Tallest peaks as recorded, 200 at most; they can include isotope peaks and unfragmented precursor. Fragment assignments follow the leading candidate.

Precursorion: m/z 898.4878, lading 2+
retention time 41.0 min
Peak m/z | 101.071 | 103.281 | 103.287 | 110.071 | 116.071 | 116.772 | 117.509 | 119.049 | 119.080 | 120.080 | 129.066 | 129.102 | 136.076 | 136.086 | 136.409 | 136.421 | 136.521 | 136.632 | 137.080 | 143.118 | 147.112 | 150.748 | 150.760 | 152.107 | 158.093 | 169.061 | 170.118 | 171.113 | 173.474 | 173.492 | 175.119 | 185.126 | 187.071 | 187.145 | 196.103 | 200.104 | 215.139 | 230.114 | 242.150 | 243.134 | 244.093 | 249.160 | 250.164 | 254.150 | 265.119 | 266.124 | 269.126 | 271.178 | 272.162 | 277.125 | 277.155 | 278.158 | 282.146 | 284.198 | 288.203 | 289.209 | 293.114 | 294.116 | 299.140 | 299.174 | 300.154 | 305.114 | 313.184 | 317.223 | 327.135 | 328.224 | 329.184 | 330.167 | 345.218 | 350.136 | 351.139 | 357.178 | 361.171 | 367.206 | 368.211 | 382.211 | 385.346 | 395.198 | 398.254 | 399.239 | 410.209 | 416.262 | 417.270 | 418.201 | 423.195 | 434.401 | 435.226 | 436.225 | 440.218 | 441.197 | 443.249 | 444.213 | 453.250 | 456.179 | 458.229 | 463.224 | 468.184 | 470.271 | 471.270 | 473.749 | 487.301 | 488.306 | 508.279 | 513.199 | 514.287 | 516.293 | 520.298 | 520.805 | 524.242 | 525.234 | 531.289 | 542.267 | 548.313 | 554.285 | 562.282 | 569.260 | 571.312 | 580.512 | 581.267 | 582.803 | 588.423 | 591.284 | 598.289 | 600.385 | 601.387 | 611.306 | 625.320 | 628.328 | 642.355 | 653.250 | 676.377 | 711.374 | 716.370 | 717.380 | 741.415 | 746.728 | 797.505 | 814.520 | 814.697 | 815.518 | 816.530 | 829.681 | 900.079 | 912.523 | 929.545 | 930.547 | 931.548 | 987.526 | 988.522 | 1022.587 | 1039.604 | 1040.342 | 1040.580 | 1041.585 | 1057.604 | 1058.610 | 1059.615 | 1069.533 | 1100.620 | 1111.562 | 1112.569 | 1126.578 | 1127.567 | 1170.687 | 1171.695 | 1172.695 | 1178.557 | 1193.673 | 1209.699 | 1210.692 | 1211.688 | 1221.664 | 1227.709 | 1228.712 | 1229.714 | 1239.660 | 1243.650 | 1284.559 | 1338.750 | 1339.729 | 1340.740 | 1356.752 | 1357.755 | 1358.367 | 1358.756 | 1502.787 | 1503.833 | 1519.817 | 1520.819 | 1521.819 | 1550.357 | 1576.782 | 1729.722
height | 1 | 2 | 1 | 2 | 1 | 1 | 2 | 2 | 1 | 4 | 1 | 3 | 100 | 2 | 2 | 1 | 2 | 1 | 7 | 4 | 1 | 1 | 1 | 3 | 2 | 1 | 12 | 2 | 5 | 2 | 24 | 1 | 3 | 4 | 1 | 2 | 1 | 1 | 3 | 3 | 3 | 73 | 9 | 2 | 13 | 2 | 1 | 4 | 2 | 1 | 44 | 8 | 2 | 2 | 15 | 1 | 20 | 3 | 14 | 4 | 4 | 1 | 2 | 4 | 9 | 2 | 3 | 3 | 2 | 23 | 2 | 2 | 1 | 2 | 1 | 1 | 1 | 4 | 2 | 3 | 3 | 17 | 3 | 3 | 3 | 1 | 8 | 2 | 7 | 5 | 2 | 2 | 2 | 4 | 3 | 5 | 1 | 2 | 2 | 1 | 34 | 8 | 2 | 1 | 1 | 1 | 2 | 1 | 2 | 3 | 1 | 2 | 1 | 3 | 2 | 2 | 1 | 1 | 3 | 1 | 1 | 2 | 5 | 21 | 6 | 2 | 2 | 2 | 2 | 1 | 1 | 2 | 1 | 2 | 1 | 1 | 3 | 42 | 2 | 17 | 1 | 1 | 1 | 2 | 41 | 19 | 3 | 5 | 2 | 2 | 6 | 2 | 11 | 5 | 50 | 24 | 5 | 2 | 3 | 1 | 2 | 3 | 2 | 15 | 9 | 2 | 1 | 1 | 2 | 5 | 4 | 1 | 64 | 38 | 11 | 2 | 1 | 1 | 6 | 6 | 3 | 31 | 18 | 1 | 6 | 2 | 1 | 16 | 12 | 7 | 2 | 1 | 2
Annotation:
ion	m/z
imm Q	101.071
imm Y	136.076
internal-GL-CO	143.118
y1-NH3	158.093
internal-EG-H2O	169.061
internal-GL	171.113
y1	175.119
internal-EG	187.071
internal-AQ	200.104
internal-LQ	242.150
internal-QD	244.093
a2	249.160
a2 iso1	250.164
internal-YE-CO	265.119
internal-YE-CO iso1	266.124
y2-NH3	271.178
b2	277.155
b2 iso1	278.158
internal-EGL-H2O	282.146
y2	288.203
y2 iso1	289.209
internal-YE	293.114
internal-YE iso1	294.116
internal-YY-CO	299.140
internal-GLQ	299.174
internal-EGL	300.154
internal-YY	327.135
internal-K(+86.04)L	328.224
internal-DK(+86.04)	330.167
internal-YEG	350.136
internal-YEG iso1	351.139
internal-LQD	357.178
y3-H2O	398.254
y3-NH3	399.239
y3	416.262
y3 iso1	417.270
b3	440.218
internal-DK(+86.04)L	443.249
internal-YYE	456.179
internal-QDK(+86.04)	458.229
y4-NH3	470.271
y4	487.301
y4 iso1	488.306
internal-YYEG	513.199
internal-DK(+86.04)LA	514.287
y8-H2O++	520.298
b4	569.260
internal-LQDK(+86.04)	571.312
y5	600.385
y5 iso1	601.387
y6	814.520
y6 iso1	815.518
y7-NH3	912.523
y7	929.545
y7 iso1	930.547
y7 iso2	931.548
y8-NH3	1040.580
y8-NH3 iso1	1041.585
y8	1057.604
y8 iso1	1058.610
y8 iso2	1059.615
y9	1170.687
y9 iso1	1171.695
y9 iso2	1172.695
y10-H2O	1209.699
y10-NH3	1210.692
y10-NH3 iso1	1211.688
y10	1227.709
y10 iso1	1228.712
y10 iso2	1229.714
y11-H2O	1338.750
y11-NH3	1339.729
y11-NH3 iso1	1340.740
y11	1356.752
y11 iso1	1357.755
y11 iso2	1358.756
y12-NH3	1502.787
y12	1519.817
y12 iso1	1520.819
y12 iso2	1521.819
Possible peptides: {"LYYEGLQDK(+86.04)LAQIR": "90%"}
PTMs: hydroxyisobutyrylation on K9
Chemical formula: C82H130N20O25
Explained intensity: 81%
Backbone bonds with an ion: 12 of 13
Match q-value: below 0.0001
Species: Mus musculus
Precursor neutral mass: 1794.961 Da

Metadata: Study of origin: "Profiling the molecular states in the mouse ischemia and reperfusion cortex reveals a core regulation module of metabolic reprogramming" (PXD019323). Sample origin: Mus musculus. Digested with trypsin. The spectra come from Q Exactive Plus, and fragmentation was by HCD.